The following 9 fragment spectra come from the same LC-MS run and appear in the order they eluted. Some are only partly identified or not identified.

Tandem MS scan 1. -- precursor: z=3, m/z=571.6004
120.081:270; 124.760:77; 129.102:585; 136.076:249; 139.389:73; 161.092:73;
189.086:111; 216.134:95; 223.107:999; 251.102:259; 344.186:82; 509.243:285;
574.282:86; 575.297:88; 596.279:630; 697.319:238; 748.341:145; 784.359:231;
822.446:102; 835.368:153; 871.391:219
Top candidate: SYSKQFTSSTSYNRG, highly likely
Molecular formula: C73H109N21O27 | Backbone bonds with an ion: 6 of 14 | From protein: Fibrinogen alpha chain (FGA, P02671) | Stretches of unproven order: S1-Y2, S3-T7, Y12-G15
Peak labels:
120.081 → imm. F
136.076 → imm. Y
161.092 → int(TS-28)
189.086 → int(TS)
216.134 → int(SK)
223.107 → a2
251.102 → b2
509.243 → y4
596.279 → y5
697.319 → y6
784.359 → y7
871.391 → y8

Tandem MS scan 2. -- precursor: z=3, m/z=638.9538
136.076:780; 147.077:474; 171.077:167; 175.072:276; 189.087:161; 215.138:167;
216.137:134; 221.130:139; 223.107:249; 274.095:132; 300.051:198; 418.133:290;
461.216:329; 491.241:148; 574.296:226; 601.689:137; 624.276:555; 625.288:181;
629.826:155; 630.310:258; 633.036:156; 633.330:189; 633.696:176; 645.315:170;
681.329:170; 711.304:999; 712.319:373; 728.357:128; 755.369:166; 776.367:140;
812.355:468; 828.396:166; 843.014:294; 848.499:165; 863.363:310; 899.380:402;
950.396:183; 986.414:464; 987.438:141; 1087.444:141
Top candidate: SSYSKQFTSSTSYNRGD, almost certain
Molecular formula: C80H119N23O32 | Backbone bonds with an ion: 9 of 16 | From protein: Fibrinogen alpha chain (FGA, P02671) | Stretches of unproven order: Y3-Q6, N14-D17
Peak labels:
136.076 → imm. Y
147.077 → a2
171.077 → int(TS-18)
175.072 → b2
189.087 → int(TS)
461.216 → y4
491.241 → int(YNRG)
624.276 → y5
681.329 → b6
711.304 → y6
812.355 → y7
828.396 → b7
899.380 → y8
986.414 → y9
1087.444 → y10

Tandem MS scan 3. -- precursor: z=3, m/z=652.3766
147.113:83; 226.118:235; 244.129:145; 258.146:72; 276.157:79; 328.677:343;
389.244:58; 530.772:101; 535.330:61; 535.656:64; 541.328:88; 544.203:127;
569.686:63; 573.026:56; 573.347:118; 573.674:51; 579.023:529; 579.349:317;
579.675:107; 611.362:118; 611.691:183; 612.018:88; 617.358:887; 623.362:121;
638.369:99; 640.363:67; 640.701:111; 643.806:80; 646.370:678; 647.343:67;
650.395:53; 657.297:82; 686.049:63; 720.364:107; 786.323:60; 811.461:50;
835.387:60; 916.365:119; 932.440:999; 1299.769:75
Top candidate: RDRIDIANARAKKLIDS, about even
Peak labels:
328.677 → b5^2
541.328 → b4
646.370 → precursor-18^3
650.395 → y12^2
1299.769 → y12

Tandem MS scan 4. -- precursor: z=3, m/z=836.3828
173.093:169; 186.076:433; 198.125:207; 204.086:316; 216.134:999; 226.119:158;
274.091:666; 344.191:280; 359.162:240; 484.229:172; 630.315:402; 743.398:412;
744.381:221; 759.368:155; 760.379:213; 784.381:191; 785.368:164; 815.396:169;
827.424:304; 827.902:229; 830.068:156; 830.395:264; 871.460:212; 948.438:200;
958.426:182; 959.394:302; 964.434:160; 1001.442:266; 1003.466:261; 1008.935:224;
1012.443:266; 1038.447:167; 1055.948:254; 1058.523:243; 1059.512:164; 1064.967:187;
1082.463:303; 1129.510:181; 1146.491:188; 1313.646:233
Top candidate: SKQFTSSTSYNRGDSTFESKSY, highly likely
Molecular formula: C107H159N29O41 | Backbone bonds with an ion: 7 of 21 | From protein: Fibrinogen alpha chain (FGA, P02671) | Stretches of unproven order: S1-K2, S6-D14, S15-E18, K20-Y22
Peak labels:
198.125 → b2-18
216.134 → b2
344.191 → b3
484.229 → y4
830.395 → precursor-18^3
948.438 → y8
958.426 → y17^2
1003.466 → b18-18^2
1008.935 → y18^2
1012.443 → b18^2
1055.948 → b19^2
1082.463 → y19^2
1146.491 → y20^2

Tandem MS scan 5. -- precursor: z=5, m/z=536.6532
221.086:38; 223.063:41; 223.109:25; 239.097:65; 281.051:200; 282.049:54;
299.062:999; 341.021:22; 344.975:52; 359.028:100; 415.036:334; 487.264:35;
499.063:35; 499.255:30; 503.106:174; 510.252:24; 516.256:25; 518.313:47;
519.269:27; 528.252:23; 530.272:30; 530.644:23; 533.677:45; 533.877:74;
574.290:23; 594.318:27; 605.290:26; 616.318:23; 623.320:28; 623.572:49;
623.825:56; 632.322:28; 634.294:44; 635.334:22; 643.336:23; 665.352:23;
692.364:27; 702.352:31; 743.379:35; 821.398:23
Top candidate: KQFTSSTSYNRGDSTFESKSYKM, about even
Peak labels:
487.264 → b4-18
510.252 → y8^2
528.252 → y4
574.290 → b5-18
743.379 → y6

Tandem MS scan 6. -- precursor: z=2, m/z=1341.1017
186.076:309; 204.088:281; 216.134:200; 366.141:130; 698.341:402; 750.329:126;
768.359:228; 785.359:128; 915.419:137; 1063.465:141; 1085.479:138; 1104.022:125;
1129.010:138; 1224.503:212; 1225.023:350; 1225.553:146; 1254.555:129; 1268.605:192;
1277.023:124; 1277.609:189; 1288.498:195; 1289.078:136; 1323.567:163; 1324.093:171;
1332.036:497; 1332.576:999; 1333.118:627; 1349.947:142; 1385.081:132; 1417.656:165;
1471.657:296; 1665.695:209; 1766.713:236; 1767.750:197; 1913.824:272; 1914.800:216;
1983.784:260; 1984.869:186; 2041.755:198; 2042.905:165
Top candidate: SSSYSKQFTSSTSYNRGDSTFESK, about even
Peak labels:
216.134 → y2-18
698.341 → y6
750.329 → b7-18
768.359 → b7
915.419 → b8
1085.479 → b10-18
1129.010 → y20^2
1289.078 → y23-17^2
1332.576 → precursor-17^2
1913.824 → y17

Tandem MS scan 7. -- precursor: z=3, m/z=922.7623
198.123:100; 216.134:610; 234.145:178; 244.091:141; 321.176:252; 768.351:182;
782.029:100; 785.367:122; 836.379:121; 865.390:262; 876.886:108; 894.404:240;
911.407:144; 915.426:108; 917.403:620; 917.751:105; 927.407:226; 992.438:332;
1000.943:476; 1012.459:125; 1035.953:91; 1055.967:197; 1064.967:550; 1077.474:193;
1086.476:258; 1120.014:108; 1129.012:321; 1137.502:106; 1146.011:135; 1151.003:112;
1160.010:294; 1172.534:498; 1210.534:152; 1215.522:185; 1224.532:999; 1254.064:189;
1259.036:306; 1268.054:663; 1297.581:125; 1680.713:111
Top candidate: SKQFTSSTSYNRGDSTFESKSYKM, highly likely
Molecular formula: C118H180N32O43S | Backbone bonds with an ion: 6 of 23 | From protein: Fibrinogen alpha chain (FGA, P02671) | Stretches of unproven order: S1-K2, Q3-S7, T8-N11, R12-E18, S21-M24
Peak labels:
198.123 → b2-18
216.134 → b2
768.351 → y13^2
865.390 → b16-18^2
992.438 → y17-17^2
1000.943 → y17^2
1012.459 → b18^2
1035.953 → y18-17^2
1055.967 → b19^2
1120.014 → b20^2

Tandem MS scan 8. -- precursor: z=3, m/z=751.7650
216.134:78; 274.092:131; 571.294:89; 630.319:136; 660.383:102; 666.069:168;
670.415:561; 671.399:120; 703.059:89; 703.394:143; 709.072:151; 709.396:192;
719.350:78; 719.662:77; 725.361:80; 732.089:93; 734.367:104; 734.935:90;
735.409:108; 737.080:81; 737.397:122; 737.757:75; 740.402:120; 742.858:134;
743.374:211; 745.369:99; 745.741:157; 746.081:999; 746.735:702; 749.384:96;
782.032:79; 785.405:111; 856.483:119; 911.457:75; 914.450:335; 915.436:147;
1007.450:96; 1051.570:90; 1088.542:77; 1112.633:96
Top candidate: KERELEEARKKLAQIRQQ, about even
Peak labels:
571.294 → b9^2
670.415 → y11^2
734.935 → y12^2
745.741 → precursor-18^3
746.081 → precursor-17^3
785.405 → b6
856.483 → y7
914.450 → b7

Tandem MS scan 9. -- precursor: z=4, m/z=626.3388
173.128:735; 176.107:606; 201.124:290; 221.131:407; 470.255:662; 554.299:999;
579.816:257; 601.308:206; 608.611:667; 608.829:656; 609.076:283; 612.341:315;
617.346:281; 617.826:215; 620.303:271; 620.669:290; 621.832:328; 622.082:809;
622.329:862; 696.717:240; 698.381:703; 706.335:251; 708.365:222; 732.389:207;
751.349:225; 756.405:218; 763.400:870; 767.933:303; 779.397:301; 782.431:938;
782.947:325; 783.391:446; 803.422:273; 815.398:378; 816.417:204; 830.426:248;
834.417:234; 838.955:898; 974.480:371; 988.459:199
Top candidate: REEAPSLRPAPPPISGGGYRARPA, about even
Peak labels:
470.255 → b8^2
554.299 → b10^2
621.832 → precursor-18^4
622.082 → precursor-17^4
622.329 → precursor-17^4+i
696.717 → y21^3
698.381 → y14^2
782.431 → y16^2
783.391 → b7
830.426 → y8-17
974.480 → y10-17

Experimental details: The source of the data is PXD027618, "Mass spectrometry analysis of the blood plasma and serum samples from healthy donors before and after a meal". Taxonomy: Homo sapiens. Healthy donors gave serum before a meal and 3, 5, 7 and 9 h after a meal to follow how microbiota-derived (non-human) peptides in the bloodstream change over time after food intake. Serum peptidomes were searched against a combined human and human-microbiota protein database. Recorded for this sample: material: blood serum; clinical group: healthy; extract: endogenous peptides (below 10 kDa ultrafiltrate, C18 desalted). Peptides analyzed as is, no protease digest. Measured on Q Exactive HF.